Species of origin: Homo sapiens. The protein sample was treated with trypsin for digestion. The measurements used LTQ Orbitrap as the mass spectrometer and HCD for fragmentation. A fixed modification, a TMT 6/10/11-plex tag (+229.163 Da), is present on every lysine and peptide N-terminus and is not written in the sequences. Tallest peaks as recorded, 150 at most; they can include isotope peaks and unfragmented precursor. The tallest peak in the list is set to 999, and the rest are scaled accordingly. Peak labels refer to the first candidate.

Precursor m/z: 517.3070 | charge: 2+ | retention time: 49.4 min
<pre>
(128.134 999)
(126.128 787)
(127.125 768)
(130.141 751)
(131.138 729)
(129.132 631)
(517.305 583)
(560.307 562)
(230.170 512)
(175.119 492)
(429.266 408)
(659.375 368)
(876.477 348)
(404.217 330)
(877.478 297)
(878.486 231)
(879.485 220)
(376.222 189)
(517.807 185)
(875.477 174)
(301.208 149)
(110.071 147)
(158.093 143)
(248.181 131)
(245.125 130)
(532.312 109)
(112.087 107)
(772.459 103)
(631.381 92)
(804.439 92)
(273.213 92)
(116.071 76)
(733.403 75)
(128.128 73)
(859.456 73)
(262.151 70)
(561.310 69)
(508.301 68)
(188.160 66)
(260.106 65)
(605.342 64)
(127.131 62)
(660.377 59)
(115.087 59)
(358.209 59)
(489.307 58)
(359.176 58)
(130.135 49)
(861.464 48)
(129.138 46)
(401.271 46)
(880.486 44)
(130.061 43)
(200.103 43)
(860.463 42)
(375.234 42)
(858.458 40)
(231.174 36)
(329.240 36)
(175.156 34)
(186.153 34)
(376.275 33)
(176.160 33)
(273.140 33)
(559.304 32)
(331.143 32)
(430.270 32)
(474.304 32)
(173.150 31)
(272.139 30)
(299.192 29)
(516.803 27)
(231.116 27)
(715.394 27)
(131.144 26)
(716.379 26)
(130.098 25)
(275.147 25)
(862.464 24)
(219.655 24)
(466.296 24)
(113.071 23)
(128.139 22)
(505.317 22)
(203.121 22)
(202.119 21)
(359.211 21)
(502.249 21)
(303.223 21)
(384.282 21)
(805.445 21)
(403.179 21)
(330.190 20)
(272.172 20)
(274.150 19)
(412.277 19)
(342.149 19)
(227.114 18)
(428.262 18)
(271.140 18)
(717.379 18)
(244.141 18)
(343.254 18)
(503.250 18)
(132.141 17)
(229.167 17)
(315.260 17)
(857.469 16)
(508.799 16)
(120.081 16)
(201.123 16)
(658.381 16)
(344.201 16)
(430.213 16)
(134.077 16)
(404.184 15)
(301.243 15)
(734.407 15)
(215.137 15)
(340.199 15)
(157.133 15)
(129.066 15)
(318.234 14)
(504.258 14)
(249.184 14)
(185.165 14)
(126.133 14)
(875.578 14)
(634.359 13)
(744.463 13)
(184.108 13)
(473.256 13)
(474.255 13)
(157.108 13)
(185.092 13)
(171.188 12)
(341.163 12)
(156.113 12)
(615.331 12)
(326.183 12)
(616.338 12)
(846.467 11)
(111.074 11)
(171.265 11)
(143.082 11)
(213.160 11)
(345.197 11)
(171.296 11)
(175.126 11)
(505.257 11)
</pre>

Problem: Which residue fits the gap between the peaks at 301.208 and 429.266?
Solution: The interval measures 128.058 and matches glutamine (Q), residue mass 128.059.

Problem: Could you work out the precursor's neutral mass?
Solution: The neutral mass is 1032.599 Da, from (m/z − 1.00728) × 2.

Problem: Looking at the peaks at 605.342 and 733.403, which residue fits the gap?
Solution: The spacing comes out at 128.061. That corresponds to glutamine (Q), residue mass 128.059.

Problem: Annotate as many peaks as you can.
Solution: 112.087 = imm R-NH3; 126.128 = reporter ion; 126.133 = reporter ion; 127.125 = reporter ion; 127.131 = reporter ion; 128.128 = reporter ion; 128.134 = reporter ion; 128.139 = reporter ion; 129.132 = reporter ion; 129.138 = reporter ion; 130.135 = reporter ion; 130.141 = reporter ion; 131.138 = reporter ion; 131.144 = reporter ion; 132.141 = reporter ion+i; 157.108 = y(1)-H2O; 158.093 = y(1)-NH3; 175.119 = y(1); 185.165 = internal-VL-CO; 201.123 = internal-LS; 203.121 = internal-MV-CO; 213.160 = internal-VL; 230.170 = intact tag; 231.116 = internal-MV; 231.174 = intact tag+i; 244.141 = y(2)-H2O; 245.125 = y(2)-NH3; 260.106 = internal-QM; 262.151 = y(2); 273.213 = a(1); 301.208 = b(1); 344.201 = internal-MVL; 358.209 = y(3)-NH3; 359.176 = internal-QMV; 359.211 = y(3)-NH3+i; 375.234 = y(3); 401.271 = a(2); 429.266 = b(2); 430.270 = b(2)+i; 474.304 = y(4); 508.301 = prec-H2O²⁺; 508.799 = prec-H2O²⁺+i; 517.305 = prec²⁺; 517.807 = prec²⁺+i; 532.312 = a(3); 560.307 = b(3); 561.310 = b(3)+i; 605.342 = y(5); 631.381 = a(4); 659.375 = b(4); 660.377 = b(4)+i; 715.394 = y(6)-H2O; 716.379 = y(6)-NH3; 717.379 = y(6)-NH3+i; 733.403 = y(6); 734.407 = y(6)+i; 744.463 = a(5); 772.459 = b(5)

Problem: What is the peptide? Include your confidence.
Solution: AQMVLSR
Match confidence: firm